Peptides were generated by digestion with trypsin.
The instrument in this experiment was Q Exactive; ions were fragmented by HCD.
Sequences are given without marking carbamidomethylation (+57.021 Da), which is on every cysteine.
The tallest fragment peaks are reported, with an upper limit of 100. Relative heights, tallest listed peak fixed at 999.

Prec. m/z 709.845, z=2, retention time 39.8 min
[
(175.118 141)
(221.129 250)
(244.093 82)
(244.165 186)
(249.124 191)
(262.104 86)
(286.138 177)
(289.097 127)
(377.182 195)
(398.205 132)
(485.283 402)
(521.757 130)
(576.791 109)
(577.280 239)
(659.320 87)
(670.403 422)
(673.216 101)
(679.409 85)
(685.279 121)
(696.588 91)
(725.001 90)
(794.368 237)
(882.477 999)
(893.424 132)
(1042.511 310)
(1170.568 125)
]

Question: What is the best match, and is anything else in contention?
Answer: TFQCPDGKPVNR
Reliability: 99%
Other candidates: -

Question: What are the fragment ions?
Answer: 175.118 -> y1+, 221.129 -> a2+, 249.124 -> b2+, 289.097 -> int. QC, 377.182 -> b3+, 398.205 -> int. PDGK, 485.283 -> y4+, 521.757 -> y9++, 576.791 -> y10-H2O++, 577.280 -> y10-NH3++, 659.320 -> y11++, 670.403 -> y6+, 882.477 -> y8+, 1042.511 -> y9+, 1170.568 -> y10+